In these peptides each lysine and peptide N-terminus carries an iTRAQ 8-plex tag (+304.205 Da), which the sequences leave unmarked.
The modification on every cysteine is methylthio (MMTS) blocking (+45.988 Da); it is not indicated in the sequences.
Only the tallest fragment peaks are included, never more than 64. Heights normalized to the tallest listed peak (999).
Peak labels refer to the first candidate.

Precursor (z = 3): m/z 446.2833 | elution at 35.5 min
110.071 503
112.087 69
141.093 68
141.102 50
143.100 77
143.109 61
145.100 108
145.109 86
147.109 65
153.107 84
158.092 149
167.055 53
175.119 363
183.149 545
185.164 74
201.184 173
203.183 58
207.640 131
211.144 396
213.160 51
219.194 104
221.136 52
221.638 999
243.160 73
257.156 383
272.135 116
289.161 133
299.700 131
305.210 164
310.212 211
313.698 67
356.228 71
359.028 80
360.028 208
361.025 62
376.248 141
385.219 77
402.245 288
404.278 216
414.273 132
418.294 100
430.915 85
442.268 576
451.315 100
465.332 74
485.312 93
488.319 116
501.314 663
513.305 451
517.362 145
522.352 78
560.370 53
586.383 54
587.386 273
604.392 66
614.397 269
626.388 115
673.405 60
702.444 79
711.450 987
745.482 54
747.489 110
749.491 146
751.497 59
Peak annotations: y1 +R (175.119) | y3 +GG (289.161) | y4 +I (402.245) | y5 +V (501.314) | y6 +I (614.397) | y7 +P (711.450) | y7^2 (356.228) | b1 +H (442.268) | b1^2 (221.638) | b2 +A (513.305) | b2^2 (257.156) | b3 +I (626.388) | b3^2 (313.698) | y1-17 (158.092) | y3-17 (272.135) | y4-17 (385.219) | a1 (414.273) | a2 (485.312) | internal-IP-28 (183.149) | internal-IV-28 (185.164) | internal-IP (211.144) | internal-IV (213.160) | internal-PIV (310.212) | imm(H) (110.071) | imm(R-17) (112.087) | cleaved tag (305.210)
Assignment: HAIPIVIGGR
Reliability: 0.99
Modifications: only the fixed ones; Calculated mass: 1335.8294 Da; Error: -1.0 ppm; Bond coverage: 8 of 9; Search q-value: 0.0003; Stretches of unproven order: none

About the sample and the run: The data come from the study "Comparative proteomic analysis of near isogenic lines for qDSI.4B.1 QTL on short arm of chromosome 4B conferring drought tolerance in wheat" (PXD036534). In terms of species, the sample is from Triticum aestivum. Sample details: strain: near-isogenic line pair qDSI.4B.1-8; material: flag leaf; time: 7 days after anthesis; fraction: 8. Peptides were generated by digestion with trypsin. Acquisition instrument: Q Exactive HF.